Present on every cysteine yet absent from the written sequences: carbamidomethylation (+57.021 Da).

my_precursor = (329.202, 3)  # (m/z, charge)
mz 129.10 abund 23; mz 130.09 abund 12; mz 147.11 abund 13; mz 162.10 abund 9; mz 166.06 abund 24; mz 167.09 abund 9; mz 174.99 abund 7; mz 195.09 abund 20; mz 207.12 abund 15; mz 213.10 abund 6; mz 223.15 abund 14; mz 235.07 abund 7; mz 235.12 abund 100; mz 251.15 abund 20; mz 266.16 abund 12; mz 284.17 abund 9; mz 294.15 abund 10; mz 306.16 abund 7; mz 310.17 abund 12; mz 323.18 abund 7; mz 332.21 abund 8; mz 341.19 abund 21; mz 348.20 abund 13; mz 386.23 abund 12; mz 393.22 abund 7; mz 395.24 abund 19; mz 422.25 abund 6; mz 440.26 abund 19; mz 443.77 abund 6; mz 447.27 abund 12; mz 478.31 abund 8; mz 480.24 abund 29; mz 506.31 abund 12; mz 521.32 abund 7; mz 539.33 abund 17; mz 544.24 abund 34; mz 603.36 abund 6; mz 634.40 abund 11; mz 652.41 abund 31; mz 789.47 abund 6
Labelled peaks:
ion	m/z
y1	147.11
y2	284.17
y3	341.19
y4	440.26
y5	539.33
y6	652.41
y7	789.47
y7(2+)	395.24
y8(2+)	443.77
b4	447.27
y1-18	129.10
y1-17	130.09
y2-18	266.16
y3-18	323.18
y4-18	422.25
int(VGH)	294.15
int(PHL)	348.20
int(VVGH)	393.22
int(PHLVVG)	603.36
Proposed sequence: VPHLVVGHK, probability 0.99
Modifications: none; Formula: C46H76N14O10; Calculated monoisotopic mass: 984.5869 Da; Intensity explained: 40%; Bonds covered: 8 of 8; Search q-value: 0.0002; From protein: Nucleoporin NUP116/NSP116 (NUP116, Q02630); Protein's organism: Saccharomyces cerevisiae; Precursor neutral mass: 984.584 Da

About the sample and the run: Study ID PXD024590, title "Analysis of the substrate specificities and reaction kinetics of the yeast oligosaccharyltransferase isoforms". The sample is from Saccharomyces cerevisiae. Experimental condition: strain: BY4742 derivative; material: purified oligosaccharyltransferase complex; genotype: OST3 complex only (ost6 deletion, OST3 overexpression, OST4-1D4 tag); extract: tryptic peptides, EndoH deglycosylated. Enzyme: trypsin. MS instrument: Q Exactive | fragmentation: HCD.